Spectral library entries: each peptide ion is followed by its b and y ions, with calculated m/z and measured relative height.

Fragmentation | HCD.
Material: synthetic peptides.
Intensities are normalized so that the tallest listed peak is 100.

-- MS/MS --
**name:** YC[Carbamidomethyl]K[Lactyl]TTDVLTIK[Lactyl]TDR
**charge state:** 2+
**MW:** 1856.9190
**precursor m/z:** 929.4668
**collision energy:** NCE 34
# mz  int  label
175.119  100.0  y1
290.146  7.7  y2
391.194  18.4  y3
591.310  30.2  y4
704.394  15.5  y5
784.897  11.2  b12^2+
805.441  47.2  y6
918.525  63.5  y7
1017.594  35.0  y8
1132.621  29.2  y9
1233.668  72.9  y10
1334.716  96.6  y11
1534.832  44.1  y12

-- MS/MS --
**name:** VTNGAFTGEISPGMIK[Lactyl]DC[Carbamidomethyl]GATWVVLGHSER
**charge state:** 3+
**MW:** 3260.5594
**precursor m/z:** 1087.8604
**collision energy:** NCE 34
# mz  int  label
175.119  39.5  y1
201.123  21.1  b2
304.162  10.6  y2
372.188  16.3  b4
391.194  24.7  y3
528.253  34.0  y4
585.274  100.0  y5
698.358  80.2  y6
797.426  85.3  y7
877.405  12.9  b9
896.495  40.3  y8
1082.574  37.8  y9
1183.622  39.6  y10
1311.680  34.8  y12

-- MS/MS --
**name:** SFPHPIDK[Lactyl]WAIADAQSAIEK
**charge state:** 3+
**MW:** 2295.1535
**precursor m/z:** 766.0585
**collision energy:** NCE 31
# mz  int  label
147.113  60.3  y1
235.108  53.2  b2
235.113  53.2  b4^2+
276.155  35.5  y2
332.160  18.6  b3
389.239  25.2  y3
397.695  0.8  b7^2+
460.277  15.2  y4
469.219  31.0  b4
497.753  7.4  b8^2+
547.309  32.0  y5
566.272  2.9  b5
590.793  24.2  b9^2+
626.311  39.5  b10^2+
651.838  2.2  y12^2+
675.367  24.3  y6
679.356  30.7  b6
682.854  14.0  b11^2+
746.404  33.5  y7
751.896  100.0  y13^2+
775.886  1.9  b13^2+
794.383  13.8  b7
861.431  51.9  y8
865.952  5.9  y15^2+
914.478  6.6  y16^2+
932.468  99.0  y9
954.468  1.8  b17^2+
983.007  1.5  y17^2+
994.499  39.2  b8
1045.552  49.2  y10
1075.531  1.5  b19^2+
1116.589  17.7  y11
1180.579  15.7  b9
1251.616  31.6  b10
1364.700  3.5  b11
1435.737  1.6  b12
1502.785  27.5  y13
1617.812  1.3  y14
1621.801  1.7  b14

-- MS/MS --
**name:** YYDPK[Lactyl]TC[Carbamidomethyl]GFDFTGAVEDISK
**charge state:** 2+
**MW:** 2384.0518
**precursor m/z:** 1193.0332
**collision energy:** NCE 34
# mz  int  label
147.113  35.8  y1
234.145  100.0  y2
327.134  21.5  b2
347.229  52.3  y3
442.161  43.2  b3
462.256  63.5  y4
539.214  6.4  b4
591.288  79.5  y11^2+
591.298  79.5  y5
690.367  46.7  y6
739.330  15.5  b5
761.404  21.5  y7
818.425  54.7  y8
823.872  4.3  y15^2+
840.377  9.0  b6
919.473  46.1  y9
1057.430  5.6  b8
1066.542  36.7  y10
1181.568  45.0  y11
1328.637  11.0  y12
1385.658  32.3  y13

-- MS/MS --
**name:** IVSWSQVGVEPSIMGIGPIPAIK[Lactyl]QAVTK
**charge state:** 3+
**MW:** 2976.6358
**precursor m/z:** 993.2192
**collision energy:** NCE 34
# mz  int  label
147.113  5.3  y1
213.160  8.2  b2
248.160  13.0  y2
300.192  6.8  b3
347.229  6.6  y3
418.266  10.8  y4
430.266  1.3  y7^2+
486.271  2.0  b4
514.311  31.3  y9^2+
546.325  13.1  y5
573.303  2.3  b5
701.362  8.3  b6
746.441  27.1  y6
800.430  12.4  b7
857.452  9.4  b8
859.525  14.0  y7
930.562  10.1  y8
956.520  6.8  b9
1027.615  100.0  y9
1085.563  11.1  b10
1140.699  3.0  y10
1237.751  32.1  y11
1269.647  3.6  b12
1294.773  32.9  y12
1382.731  2.7  b13
1407.857  2.5  y13
1464.878  7.2  y14

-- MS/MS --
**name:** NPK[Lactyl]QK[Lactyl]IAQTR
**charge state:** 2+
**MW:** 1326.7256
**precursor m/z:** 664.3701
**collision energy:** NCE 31
# mz  int  label
175.119  100.0  y1
212.103  0.5  b2
276.167  1.6  y2
404.225  2.3  y3
412.219  3.6  b3
427.243  0.7  b6^2+
475.262  6.6  y4
540.278  0.8  b4
558.822  3.3  y8^2+
588.346  4.9  y5
607.349  13.7  y9^2+
740.394  0.9  b5
788.462  6.9  y6
853.478  1.0  b6
916.521  11.4  y7
924.515  0.1  b7
1116.637  2.1  y8

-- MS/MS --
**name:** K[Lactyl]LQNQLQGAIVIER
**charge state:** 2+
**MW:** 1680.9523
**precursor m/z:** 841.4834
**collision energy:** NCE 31
# mz  int  label
175.119  80.8  y1
304.162  39.9  y2
314.207  80.7  b2
417.246  58.4  y3
442.266  64.2  b3
443.261  3.3  y8^2+
516.314  49.1  y4
527.288  0.8  b9^2+
556.309  17.1  b4
629.398  34.3  y5
684.367  36.8  b5
700.435  24.7  y6
757.457  97.7  y7
797.452  1.0  b6
885.515  100.0  y8
982.532  1.1  b8
998.599  69.7  y9
1126.658  23.3  y10
1166.653  12.2  b10
1240.701  40.2  y11
1368.759  37.0  y12
1481.844  2.0  y13

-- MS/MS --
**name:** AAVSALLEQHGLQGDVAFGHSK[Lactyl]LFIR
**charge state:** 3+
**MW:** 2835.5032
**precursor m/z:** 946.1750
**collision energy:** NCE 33
# mz  int  label
143.081  33.6  b2
175.119  52.1  y1
242.150  35.0  b3
288.203  16.4  y2
329.182  21.7  b4
400.219  37.8  b5
435.271  24.7  y3
486.785  39.0  y7^2+
513.303  37.0  b6
515.296  21.9  y8^2+
548.355  18.5  y4
588.830  23.2  y9^2+
624.348  27.8  y10^2+
626.387  13.5  b7
673.883  25.3  y11^2+
745.884  6.3  b15^2+
748.472  24.6  y5
755.430  8.2  b8
759.907  9.7  y13^2+
823.936  9.7  y14^2+
835.504  80.0  y6
880.478  5.2  y15^2+
883.488  3.5  b9
908.989  46.1  y16^2+
972.562  42.2  y7
977.518  79.1  y17^2+
1029.584  100.0  y8
1041.548  15.2  y18^2+
1077.569  21.4  b11
1106.069  37.6  y19^2+
1145.085  6.2  b22^2+
1162.611  56.7  y20^2+
1176.652  80.5  y9
1190.653  14.9  b12
1219.153  32.4  y21^2+
1247.690  75.0  y10
1254.672  19.4  y22^2+
1298.188  46.3  y23^2+
1318.711  8.5  b13
1346.758  36.3  y11
1461.785  11.1  y12
1490.760  21.5  b15
1518.806  42.0  y13
1589.828  4.8  b16
1646.865  23.2  y14
1660.865  11.6  b17
1759.949  7.8  y15
1816.970  28.8  y16
1864.955  3.3  b19
1954.029  6.6  y17

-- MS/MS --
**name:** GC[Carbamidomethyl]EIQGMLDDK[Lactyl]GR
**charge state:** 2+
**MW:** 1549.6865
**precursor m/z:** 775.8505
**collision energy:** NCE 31
# mz  int  label
175.119  100.0  y1
232.140  21.8  y2
347.102  7.3  b3
388.201  6.3  y6^2+
432.257  19.7  y3
482.232  8.1  y8^2+
547.283  12.2  y4
588.245  3.4  b5
645.266  4.4  b6
662.310  17.1  y5
688.795  43.4  b12^2+
775.394  49.4  y6
906.435  21.6  y7
963.456  80.8  y8
1091.515  14.8  y9
1204.599  15.8  y10
1333.642  4.5  y11

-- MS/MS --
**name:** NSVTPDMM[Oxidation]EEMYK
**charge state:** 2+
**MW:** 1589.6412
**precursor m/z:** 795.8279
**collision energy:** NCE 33
# mz  int  label
147.113  17.2  y1
202.082  79.9  b2
301.151  88.7  b3
310.176  15.8  y2
402.198  31.9  b4
441.217  14.3  y3
570.259  14.2  y4
595.232  47.8  y9^2+
645.756  8.6  y10^2+
699.302  10.7  y5
846.337  10.1  y6
977.378  24.5  y7
1092.405  21.0  y8
1189.457  100.0  y9
1290.505  29.7  y10
1389.573  4.6  y11

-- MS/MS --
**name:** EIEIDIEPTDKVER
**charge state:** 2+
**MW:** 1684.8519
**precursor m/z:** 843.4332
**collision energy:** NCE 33
# mz  int  label
175.119  35.2  y1
243.134  27.3  b2
372.177  34.4  b3
531.325  22.0  y4
600.288  14.4  b5
657.849  13.9  y11^2+
844.452  100.0  y7
973.495  54.7  y8
1086.579  30.3  y9
1201.606  65.4  y10
1314.690  28.4  y11
1443.733  11.3  y12

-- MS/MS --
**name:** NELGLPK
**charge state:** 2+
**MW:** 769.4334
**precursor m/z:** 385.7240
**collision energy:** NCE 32
# mz  int  label
147.113  12.3  y1
207.639  0.1  y4^2+
244.093  29.8  b2
244.166  100.0  y2
264.181  3.0  y5^2+
357.177  5.3  b3
357.250  6.2  y3
414.198  2.4  b4
414.271  61.2  y4
527.355  52.8  y5
624.335  0.1  b6
656.398  9.2  y6